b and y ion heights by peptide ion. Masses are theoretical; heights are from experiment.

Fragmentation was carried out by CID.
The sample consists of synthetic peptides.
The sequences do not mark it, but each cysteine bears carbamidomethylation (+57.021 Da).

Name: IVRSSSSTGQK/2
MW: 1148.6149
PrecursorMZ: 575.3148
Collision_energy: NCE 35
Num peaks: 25
213.160 47 b2
272.166 3 b5^2
275.171 2 y2
304.156 3 y6^2
332.193 5 y3
359.198 7 b7^2
369.261 51 b3
409.722 6 b8^2
433.241 3 y4
438.233 8 b9^2
456.293 12 b4
469.239 22 y9^2
502.262 17 b10^2
520.273 8 y5
543.325 44 b5
607.305 2 y6
630.357 6 b6
694.337 17 y7
717.389 3 b7
781.369 17 y8
818.437 4 b8
875.458 3 b9
937.470 100 y9
1003.517 12 b10
1036.538 3 y10

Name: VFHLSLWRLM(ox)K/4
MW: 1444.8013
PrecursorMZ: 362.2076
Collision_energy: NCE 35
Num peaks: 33
147.113 12 y1
188.449 1 y4^3
192.605 3 b3^2
204.120 1 y3^2
247.144 5 b2
249.147 9 b4^2
250.476 2 y5^3
282.170 2 y4^2
288.170 7 y6^3
292.663 7 b5^2
294.148 2 y2
317.181 5 y7^3
347.199 30 b8^3
349.205 9 b6^2
354.876 35 y8^3
375.210 43 y5^2
384.203 36 b3
384.894 11 b9^3
400.562 100 y9^3
407.232 3 y3
431.752 46 y6^2
433.906 16 b10^3
449.585 8 y10^3
475.268 58 y7^2
497.287 2 b4
520.295 2 b8^2
531.810 88 y8^2
563.333 1 y4
584.319 5 b5
600.340 24 y9^2
697.403 1 b6
749.413 2 y5
862.497 1 y6

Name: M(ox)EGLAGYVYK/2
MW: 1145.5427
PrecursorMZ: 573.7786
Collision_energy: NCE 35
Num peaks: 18
277.085 26 b2
310.176 23 y2
315.168 1 y5^2
334.107 26 b3
407.229 1 y7^2
409.245 20 y3
435.740 1 y8^2
447.191 25 b4
500.261 6 y9^2
518.228 16 b5
629.329 71 y5
700.366 100 y6
738.313 7 b7
813.451 20 y7
837.381 10 b8
870.472 87 y8
999.515 6 y9
1000.444 8 b9

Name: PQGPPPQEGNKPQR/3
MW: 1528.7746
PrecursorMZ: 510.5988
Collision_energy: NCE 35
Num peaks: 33
175.119 1 y1
200.619 1 y3^2
226.119 9 b2
283.140 2 b3
303.178 1 y2
321.688 1 y5^2
350.198 3 y6^2
380.193 1 b4
400.230 4 y3
414.720 2 y7^2
477.246 2 b5
478.749 5 y8^2
527.275 2 y9^2
528.325 3 y4
565.783 1 b11^2
574.298 1 b6
575.802 9 y10^2
614.309 2 b12^2
624.328 14 y11^2
642.368 2 y5
652.839 100 y12^2
678.339 2 b13^2
699.390 3 y6
702.357 1 b7
716.868 7 y13^2
828.432 1 y7
831.400 1 b8
888.421 1 b9
956.491 1 y8
1002.464 1 b10
1053.544 1 y9
1150.596 1 y10
1247.649 1 y11

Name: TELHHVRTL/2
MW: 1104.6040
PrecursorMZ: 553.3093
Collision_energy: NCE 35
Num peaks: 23
231.098 16 b2
233.150 3 y2
241.124 2 b4^2
309.653 1 b5^2
313.193 9 y5^2
344.182 2 b3
359.188 1 b6^2
381.722 49 y6^2
389.251 39 y3
437.238 29 b7^2
438.264 74 y7^2
481.241 100 b4
487.762 24 b8^2
488.319 69 y4
502.785 11 y8^2
618.299 18 b5
625.378 95 y5
717.368 24 b6
762.437 30 y6
873.469 4 b7
875.521 12 y7
974.517 4 b8
1004.564 1 y8

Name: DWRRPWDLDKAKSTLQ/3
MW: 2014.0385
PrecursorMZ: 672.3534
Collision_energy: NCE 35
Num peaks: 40
260.160 11 y2
302.114 3 b2
307.662 6 b4^2
324.190 2 y6^2
356.188 4 b5^2
361.208 3 y3
388.237 4 y7^2
448.240 7 y4
449.228 69 b6^2
458.215 14 b3
502.293 16 y9^2
506.741 78 b7^2
563.283 100 b8^2
576.335 35 y5
614.316 65 b4
620.797 96 b9^2
647.372 29 y6
652.846 28 y11^2
684.844 13 b10^2
701.372 13 y12^2
711.369 14 b5
720.363 12 b11^2
775.467 82 y7
779.423 9 y13^2
784.410 37 b12^2
827.926 15 b13^2
857.473 36 y14^2
878.450 37 b14^2
890.494 13 y8
897.448 13 b6
934.992 97 b15^2
950.513 3 y15^2
1003.578 46 y9
1012.475 11 b7
1118.605 2 y10
1125.559 7 b8
1240.586 9 b9
1304.684 1 y11
1401.737 1 y12
1439.718 1 b11

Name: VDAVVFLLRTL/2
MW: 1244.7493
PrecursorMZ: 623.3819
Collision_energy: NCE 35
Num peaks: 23
215.103 6 b2
233.150 36 y2
286.140 12 b3
308.213 1 y5^2
385.208 30 b4
389.251 56 y3
431.281 4 y7^2
484.277 28 b5
502.335 33 y4
507.311 62 b9^2
516.334 5 y9^2
557.835 64 b10^2
573.848 1 y10^2
631.345 5 b6
744.429 30 b7
762.487 55 y6
857.513 44 b8
861.556 40 y7
960.624 7 y8
1013.614 100 b9
1031.661 3 y9
1114.662 14 b10
1146.688 1 y10

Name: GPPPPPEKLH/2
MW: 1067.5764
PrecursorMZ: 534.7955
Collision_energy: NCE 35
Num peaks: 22
155.081 6 b2
156.077 8 y1
252.134 13 b3
269.161 1 y2
312.179 2 y5^2
349.187 7 b4
360.706 8 y6^2
397.256 3 y3
409.232 8 y7^2
446.240 2 b5
457.261 2 b9^2
457.758 100 y8^2
506.285 6 y9^2
526.298 41 y4
543.293 1 b6
623.351 2 y5
672.335 2 b7
720.404 14 y6
800.430 3 b8
817.457 46 y7
913.514 19 b9
914.509 51 y8

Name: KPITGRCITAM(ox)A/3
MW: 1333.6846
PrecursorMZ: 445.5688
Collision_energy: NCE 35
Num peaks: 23
170.123 1 b3^2
226.155 1 b2
237.090 8 y2
249.158 1 b5^2
308.127 3 y3
327.208 1 b6^2
339.239 1 b3
409.175 4 y4
448.210 1 y8^2
463.766 13 b8^2
497.308 1 b5
498.734 1 y9^2
514.289 10 b9^2
522.259 1 y5
549.808 72 b10^2
555.276 1 y10^2
603.802 6 y11^2
623.326 100 b11^2
653.409 1 b6
682.290 1 y6
926.524 1 b8
996.460 1 y9
1098.609 1 b10

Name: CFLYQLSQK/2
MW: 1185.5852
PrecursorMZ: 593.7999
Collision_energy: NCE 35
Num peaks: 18
238.147 1 y4^2
275.171 3 y2
302.177 1 y5^2
308.106 35 b2
362.203 31 y3
421.190 63 b3
440.250 2 y7^2
475.287 25 y4
513.785 2 y8^2
584.254 79 b4
603.346 28 y5
712.312 10 b5
766.409 100 y6
825.396 20 b6
879.493 83 y7
912.428 5 b7
1026.562 3 y8
1040.487 9 b8

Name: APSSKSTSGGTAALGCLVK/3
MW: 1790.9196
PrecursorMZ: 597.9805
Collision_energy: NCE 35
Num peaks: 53
169.097 1 b2
180.136 1 y3^2
236.132 1 b5^2
246.181 4 y2
256.129 2 b3
260.152 2 y4^2
330.172 1 b7^2
343.161 1 b4
345.204 3 y6^2
359.265 3 y3
373.688 1 b8^2
380.723 1 y7^2
402.198 1 b9^2
416.241 4 y8^2
430.709 1 b10^2
466.765 3 y9^2
471.256 6 b5
481.233 5 b11^2
495.276 3 y10^2
516.751 27 b12^2
519.296 12 y4
552.270 44 b13^2
558.288 5 b6
567.303 2 y12^2
576.317 100 y5
608.812 18 b14^2
617.827 1 y13^2
637.323 6 b15^2
659.336 6 b7
661.343 3 y14^2
689.401 44 y6
717.338 4 b16^2
725.390 2 y15^2
746.368 5 b8
760.439 43 y7
768.906 4 y16^2
773.880 12 b17^2
803.389 16 b9
812.422 15 y17^2
823.414 54 b18^2
831.476 16 y8
860.411 4 b10
932.523 2 y9
961.458 5 b11
989.545 1 y10
1032.496 2 b12
1046.566 1 y11
1103.533 2 b13
1133.598 1 y12
1216.617 1 b14
1234.646 1 y13
1273.638 1 b15
1449.773 1 y15

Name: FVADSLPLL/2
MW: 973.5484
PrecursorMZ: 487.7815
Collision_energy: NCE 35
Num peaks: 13
245.186 24 y2
247.144 5 b2
342.239 97 y3
433.208 12 b4
455.323 31 y4
520.240 4 b5
542.355 7 y5
633.324 100 b6
657.382 3 y6
728.419 11 y7
730.377 26 b7
827.487 1 y8
843.461 56 b8

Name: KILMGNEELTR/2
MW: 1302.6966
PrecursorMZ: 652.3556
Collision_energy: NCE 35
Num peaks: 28
242.186 8 b2
272.170 1 b5^2
276.167 8 y2
324.172 1 y5^2
329.191 2 b6^2
355.270 9 b3
381.193 2 y6^2
389.251 12 y3
458.234 8 b8^2
475.224 6 y8^2
486.311 10 b4
514.776 3 b9^2
518.293 13 y4
531.766 9 y9^2
543.332 8 b5
565.300 2 b10^2
588.308 19 y10^2
647.336 2 y5
657.375 1 b6
761.379 12 y6
786.418 6 b7
818.400 62 y7
915.460 9 b8
949.441 54 y8
1028.544 6 b9
1062.525 100 y9
1129.592 5 b10
1175.609 35 y10

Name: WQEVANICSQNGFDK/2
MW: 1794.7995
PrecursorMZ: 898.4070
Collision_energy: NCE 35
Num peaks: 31
262.140 3 y2
315.145 22 b2
398.185 3 y7^2
409.208 5 y3
444.188 27 b3
466.230 22 y4
478.201 1 y8^2
543.256 20 b4
580.273 25 y5
591.764 1 y10^2
614.293 18 b5
627.283 3 y11^2
708.331 9 y6
728.336 15 b6
741.338 10 y13^2
795.363 40 y7
805.367 3 y14^2
841.420 38 b7
955.394 100 y8
1001.451 8 b8
1068.478 25 y9
1088.483 8 b9
1182.521 48 y10
1216.542 6 b10
1253.558 61 y11
1330.584 2 b11
1352.626 18 y12
1481.669 20 y13
1534.674 1 b13
1609.728 1 y14
1649.701 2 b14